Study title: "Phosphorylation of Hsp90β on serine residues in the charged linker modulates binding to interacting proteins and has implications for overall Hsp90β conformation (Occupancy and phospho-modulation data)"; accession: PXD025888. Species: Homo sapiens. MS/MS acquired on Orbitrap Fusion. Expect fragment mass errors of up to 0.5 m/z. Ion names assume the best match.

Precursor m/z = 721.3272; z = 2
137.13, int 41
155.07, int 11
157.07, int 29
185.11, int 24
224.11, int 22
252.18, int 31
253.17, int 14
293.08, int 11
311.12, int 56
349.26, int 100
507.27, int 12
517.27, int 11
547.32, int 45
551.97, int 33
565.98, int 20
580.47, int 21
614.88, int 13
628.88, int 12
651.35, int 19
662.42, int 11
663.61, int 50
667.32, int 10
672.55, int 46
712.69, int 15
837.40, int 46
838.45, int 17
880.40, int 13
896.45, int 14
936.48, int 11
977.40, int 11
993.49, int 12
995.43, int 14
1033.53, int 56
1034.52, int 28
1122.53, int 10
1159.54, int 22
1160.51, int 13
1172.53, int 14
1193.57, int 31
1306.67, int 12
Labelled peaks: y1-H2O+ at 137.13; y1+ at 155.07; a2+ at 157.07; b2+ at 185.11; b3-H2O+ at 224.11; y2+ at 252.18; b4-H3PO4+ at 311.12; y3+ at 349.26; b6-H3PO4+ at 507.27; y11++ at 517.27; y12-H3PO4++ at 551.97; y13-H3PO4++ at 580.47; y14-H3PO4++ at 628.88; y7+ at 651.35; p-H3PO4++ at 672.55; y9+ at 837.40; y9+ isotope at 838.45; y10+ at 936.48; b12-H3PO4+ at 995.43; y11+ at 1033.53; y11+ isotope at 1034.52; y13-H3PO4+ at 1159.54; y13-H3PO4+ isotope at 1160.51; b13-H2O+ at 1172.53
Assignment: SPGS(ph)PVGEGTGSPPK(+8) - 0.98
Molecular formula: C51[13C]6H93N14[15N]2O25P; Matched intensity: 70%; Protein's organism: Homo sapiens